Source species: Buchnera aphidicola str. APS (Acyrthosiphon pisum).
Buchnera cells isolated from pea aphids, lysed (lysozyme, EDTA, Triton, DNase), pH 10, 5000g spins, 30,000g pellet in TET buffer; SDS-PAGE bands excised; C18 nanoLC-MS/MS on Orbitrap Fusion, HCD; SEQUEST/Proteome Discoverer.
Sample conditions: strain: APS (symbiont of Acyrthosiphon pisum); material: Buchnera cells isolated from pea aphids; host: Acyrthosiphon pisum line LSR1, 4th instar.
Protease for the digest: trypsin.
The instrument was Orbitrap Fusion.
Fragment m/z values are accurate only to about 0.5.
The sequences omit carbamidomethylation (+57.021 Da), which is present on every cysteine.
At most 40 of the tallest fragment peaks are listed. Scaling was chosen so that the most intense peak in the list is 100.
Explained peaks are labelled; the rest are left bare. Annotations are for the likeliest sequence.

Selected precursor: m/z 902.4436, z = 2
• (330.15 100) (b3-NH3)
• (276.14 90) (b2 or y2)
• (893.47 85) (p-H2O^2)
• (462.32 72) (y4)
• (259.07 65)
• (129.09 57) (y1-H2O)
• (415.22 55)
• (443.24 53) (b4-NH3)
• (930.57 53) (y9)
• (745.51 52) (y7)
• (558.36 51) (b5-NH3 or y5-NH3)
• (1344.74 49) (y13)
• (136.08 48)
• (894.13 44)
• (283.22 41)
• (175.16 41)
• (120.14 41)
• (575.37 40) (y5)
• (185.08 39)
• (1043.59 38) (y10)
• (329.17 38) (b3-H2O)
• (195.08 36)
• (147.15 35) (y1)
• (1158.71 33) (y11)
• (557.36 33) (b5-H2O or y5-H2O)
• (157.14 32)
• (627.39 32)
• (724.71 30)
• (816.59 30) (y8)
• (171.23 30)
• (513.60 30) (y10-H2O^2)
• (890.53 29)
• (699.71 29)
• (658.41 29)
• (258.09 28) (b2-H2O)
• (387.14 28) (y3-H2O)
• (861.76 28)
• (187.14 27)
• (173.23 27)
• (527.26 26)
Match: QM(ox)AIDADLNAGLIGEEK, probability 99%
Modifications: oxidation on M2
Bond coverage: 9 of 16
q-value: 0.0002
Precursor neutral mass: 1802.873 Da
Residues whose order the peaks leave open: Q1-I4, D5-A6, G11-L12, G14-E16